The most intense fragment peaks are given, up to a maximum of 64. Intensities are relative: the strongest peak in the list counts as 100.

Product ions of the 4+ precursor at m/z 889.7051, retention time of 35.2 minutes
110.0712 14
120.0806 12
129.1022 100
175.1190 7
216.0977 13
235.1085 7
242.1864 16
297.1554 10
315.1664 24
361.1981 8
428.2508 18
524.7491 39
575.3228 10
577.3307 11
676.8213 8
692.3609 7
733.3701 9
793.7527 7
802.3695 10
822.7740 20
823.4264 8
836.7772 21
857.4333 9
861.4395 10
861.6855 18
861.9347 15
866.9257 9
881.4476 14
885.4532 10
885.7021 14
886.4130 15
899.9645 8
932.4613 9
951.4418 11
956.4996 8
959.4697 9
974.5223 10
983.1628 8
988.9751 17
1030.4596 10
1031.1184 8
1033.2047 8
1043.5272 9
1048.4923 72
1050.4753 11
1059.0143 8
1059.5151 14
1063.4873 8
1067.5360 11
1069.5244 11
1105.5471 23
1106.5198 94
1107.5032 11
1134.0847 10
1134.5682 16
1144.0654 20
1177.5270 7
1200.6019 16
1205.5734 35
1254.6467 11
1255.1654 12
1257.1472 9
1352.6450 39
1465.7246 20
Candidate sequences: {"IKDCGGIDLQILGIGRTGHIGFNEPGSDDTTVTR": "90%"}
Modifications: none
Calculated mass: 3554.7787 Da
Backbone bonds with an ion: 13 of 33
From protein: Glucosamine-6-phosphate deaminase (nagB, B2UN29)
Species: Akkermansia muciniphila
Neutral mass: 3554.791 Da
Residues the ladder does not order: I1-K2, D3-D8, L9-Q10, G13-I14, G15-H19, I20-N23, G26-D28, T30-T33
Annotated peaks: 1106.5198: y21-H2O++, 1048.4923: y10, 524.7491: y10++, 1105.5471: y32+++, 836.7772: b24+++, 1144.0654: y22++, 1200.6019: y23++, 242.1864: b2, 110.0712: imm(H), 885.7021: prec-NH3++++ iso1, 1059.5151: y20++ iso1, 120.0806: imm(F), 1050.4753: y20-NH3++, 951.4418: y9, 577.3307: y5, 1254.6467: b24++, 974.5223: b19++, 1030.4596: y10-H2O, 885.4532: prec-NH3++++, 802.3695: b8, 1043.5272: b10, 1257.1472: y24++, 1059.0143: y20++, 692.3609: y6, 1177.5270: y11, 793.7527: b23+++, 175.1190: y1

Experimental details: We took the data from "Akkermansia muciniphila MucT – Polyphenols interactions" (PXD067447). Organism(s): Akkermansia muciniphila ATCC BAA-835. Sample details: strain: MucT (ATCC BAA-835); material: cells; medium: basal medium; treatment: vehicle control; time: 21 h. Cleaved with trypsin. Instrument = Orbitrap Exploris 480; fragmentation = HCD.